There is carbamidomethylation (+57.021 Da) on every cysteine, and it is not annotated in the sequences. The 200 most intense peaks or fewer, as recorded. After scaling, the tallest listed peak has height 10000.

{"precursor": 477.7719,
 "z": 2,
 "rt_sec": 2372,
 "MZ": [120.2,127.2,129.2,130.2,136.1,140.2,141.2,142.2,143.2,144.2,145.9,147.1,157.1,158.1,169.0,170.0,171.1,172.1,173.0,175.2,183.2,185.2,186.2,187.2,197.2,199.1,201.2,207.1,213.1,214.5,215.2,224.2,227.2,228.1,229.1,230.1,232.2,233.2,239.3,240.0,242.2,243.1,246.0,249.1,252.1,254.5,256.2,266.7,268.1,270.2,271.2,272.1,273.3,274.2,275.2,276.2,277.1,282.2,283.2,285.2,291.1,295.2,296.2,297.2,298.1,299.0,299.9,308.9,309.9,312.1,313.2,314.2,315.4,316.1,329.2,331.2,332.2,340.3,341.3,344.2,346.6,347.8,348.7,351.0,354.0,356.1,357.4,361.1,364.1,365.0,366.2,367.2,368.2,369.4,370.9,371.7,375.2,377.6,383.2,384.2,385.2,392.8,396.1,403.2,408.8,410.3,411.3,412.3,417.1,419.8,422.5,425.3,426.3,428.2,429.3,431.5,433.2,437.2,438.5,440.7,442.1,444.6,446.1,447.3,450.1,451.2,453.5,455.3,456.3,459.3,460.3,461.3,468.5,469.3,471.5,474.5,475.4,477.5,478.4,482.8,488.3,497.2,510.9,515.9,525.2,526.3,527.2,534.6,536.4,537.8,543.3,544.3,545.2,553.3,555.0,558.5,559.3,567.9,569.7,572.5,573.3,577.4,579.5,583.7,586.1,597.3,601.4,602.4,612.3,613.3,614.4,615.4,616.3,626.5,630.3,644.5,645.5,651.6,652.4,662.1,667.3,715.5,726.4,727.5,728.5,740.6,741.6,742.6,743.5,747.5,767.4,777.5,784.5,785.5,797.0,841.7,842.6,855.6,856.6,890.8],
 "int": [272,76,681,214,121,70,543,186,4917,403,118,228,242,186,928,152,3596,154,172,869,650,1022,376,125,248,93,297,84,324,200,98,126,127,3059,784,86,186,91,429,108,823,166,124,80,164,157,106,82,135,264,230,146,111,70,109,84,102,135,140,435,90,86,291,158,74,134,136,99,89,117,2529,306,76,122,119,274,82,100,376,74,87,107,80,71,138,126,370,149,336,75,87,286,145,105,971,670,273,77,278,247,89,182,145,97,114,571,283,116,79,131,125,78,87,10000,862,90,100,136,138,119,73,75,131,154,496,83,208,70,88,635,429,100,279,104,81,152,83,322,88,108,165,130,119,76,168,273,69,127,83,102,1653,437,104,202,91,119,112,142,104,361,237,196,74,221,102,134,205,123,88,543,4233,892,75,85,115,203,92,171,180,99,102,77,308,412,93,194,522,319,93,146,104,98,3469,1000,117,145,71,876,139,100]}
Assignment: VAGLADPVGR
Match probability: 0.99
Mods: none
Calculated monoisotopic mass: 953.5294 Da
Cleavages seen: 8 of 9
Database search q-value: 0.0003
Taxon: Methylorubrum extorquens
Fragment ions:
m/z 428.2: y4
m/z 143.2: a2
m/z 614.4: y6
m/z 171.1: b2
m/z 784.5: y8
m/z 228.1: b3
m/z 313.2: a4 or y3-H2O
m/z 543.3: y5
m/z 785.5: y8 isotope
m/z 615.4: y6 isotope
m/z 855.6: y9
m/z 175.2: y1
m/z 429.3: y4 isotope
m/z 410.3: y4-H2O
m/z 544.3: y5 isotope
m/z 727.5: y7
m/z 341.3: b4
m/z 331.2: y3
m/z 526.3: y5-NH3
m/z 157.1: y1-H2O
m/z 856.6: y9 isotope
m/z 728.5: y7 isotope
m/z 527.2: y5-NH3 isotope

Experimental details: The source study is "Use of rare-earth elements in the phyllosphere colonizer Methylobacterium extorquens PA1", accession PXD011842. The sample is from Methylorubrum extorquens PA1. Sample conditions: strain: PA1; material: bacterial cells. Protease for the digest: trypsin. Note that the data were acquired on Orbitrap Fusion with HCD fragmentation. Fragment m/z values are accurate only to about 0.5.